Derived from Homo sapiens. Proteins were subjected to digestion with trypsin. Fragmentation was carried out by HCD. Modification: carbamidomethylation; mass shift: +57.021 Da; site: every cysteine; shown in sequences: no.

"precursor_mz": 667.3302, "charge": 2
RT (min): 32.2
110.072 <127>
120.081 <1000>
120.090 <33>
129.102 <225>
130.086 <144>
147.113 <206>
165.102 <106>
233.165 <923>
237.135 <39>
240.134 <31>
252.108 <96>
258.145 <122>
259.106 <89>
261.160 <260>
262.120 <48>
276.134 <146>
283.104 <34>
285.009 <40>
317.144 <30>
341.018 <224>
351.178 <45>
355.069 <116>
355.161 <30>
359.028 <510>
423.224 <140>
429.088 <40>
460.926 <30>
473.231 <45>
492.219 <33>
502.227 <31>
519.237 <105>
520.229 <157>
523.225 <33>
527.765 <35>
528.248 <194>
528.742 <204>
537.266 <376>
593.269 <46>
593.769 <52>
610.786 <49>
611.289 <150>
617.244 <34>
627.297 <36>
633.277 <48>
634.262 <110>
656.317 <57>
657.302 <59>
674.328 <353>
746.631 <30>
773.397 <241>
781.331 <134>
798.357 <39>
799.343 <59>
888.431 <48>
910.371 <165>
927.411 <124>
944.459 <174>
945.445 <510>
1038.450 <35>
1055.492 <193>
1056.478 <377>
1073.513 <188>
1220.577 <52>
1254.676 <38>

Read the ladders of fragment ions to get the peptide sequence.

The precursor appears at m/z 667.3302 with charge 2+; its neutral mass is 1332.646 Da.

With water plus a proton (19.018) as the starting point, the y ladder from the C-terminus reads:
y1 147.113: +128.095 = K
y3 423.224: +276.111 = tentatively E + F, order unknown
y4 537.266: +114.042 = N
y5 674.328: +137.062 = H
y6 773.397: +99.069 = V
y7 888.431: +115.034 = tentatively D
y8 945.445: +57.014 = G
y9 1073.513: +128.068 = Q
y10 1220.577: +147.064 = F
Gap between the last y ion and the whole peptide (MH+): 113.08 = L/I

Result: LFQG<115.034>VHN<276.111>K, incomplete where a mass is shown. L stands for leucine or isoleucine, which have the same mass.

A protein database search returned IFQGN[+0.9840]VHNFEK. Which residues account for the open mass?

115.034 Da is N[+0.9840], whose residues add up to 115.027.
276.111 Da is FE, whose residues add up to 276.111.
Peptide mass: 1332.646 Da (calculated).

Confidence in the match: almost certain
Identified fragments: 110.072 imm H, 120.081 imm F, 129.102 y1-H2O, 130.086 y1-NH3, 147.113 y1, 233.165 a2, 237.135 int. VH, 252.108 int. HN, 258.145 y2-H2O, 261.160 b2, 262.120 int. NF, 276.134 int. FQ, 351.178 int. VHN, 423.224 y3, 473.231 y8++, 528.248 y9-H2O++, 528.742 y9-NH3++, 537.266 y4, 610.786 y10++, 656.317 y5-H2O, 657.302 y5-NH3, 674.328 y5, 773.397 y6, 888.431 y7, 945.445 y8, 1055.492 y9-H2O, 1056.478 y9-NH3, 1073.513 y9, 1220.577 y10